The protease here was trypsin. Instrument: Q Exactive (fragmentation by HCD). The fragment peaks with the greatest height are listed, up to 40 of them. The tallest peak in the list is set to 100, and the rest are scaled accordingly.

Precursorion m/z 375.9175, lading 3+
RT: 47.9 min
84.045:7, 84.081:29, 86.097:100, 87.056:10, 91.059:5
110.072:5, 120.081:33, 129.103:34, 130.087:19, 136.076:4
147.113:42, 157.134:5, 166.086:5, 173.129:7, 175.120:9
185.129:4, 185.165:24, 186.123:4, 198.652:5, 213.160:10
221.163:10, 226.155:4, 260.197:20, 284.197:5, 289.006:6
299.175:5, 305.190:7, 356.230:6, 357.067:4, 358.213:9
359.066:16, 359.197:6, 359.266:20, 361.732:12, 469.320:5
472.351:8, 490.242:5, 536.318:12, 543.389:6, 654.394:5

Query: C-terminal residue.
It is lysine (K).

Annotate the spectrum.
- y1, 147.113
- y2, 260.197
- y3, 359.266
- y4, 472.351
- y5, 543.389
- b2, 186.123
- b4, 356.230
- b7, 654.394
- y1-H2O, 129.103
- y1-NH3, 130.087
- b5-H2O²⁺, 226.155
- int AI-CO, 157.134
- int AI, 185.129
- int IV-CO, 185.165
- int IV, 213.160
- int GLL, 284.197
- int LNA, 299.175
- immonium K-NH3, 84.081
- immonium L/I, 86.097
- immonium N, 87.056

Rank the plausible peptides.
{"GKGLLNAIVIK": 0.99}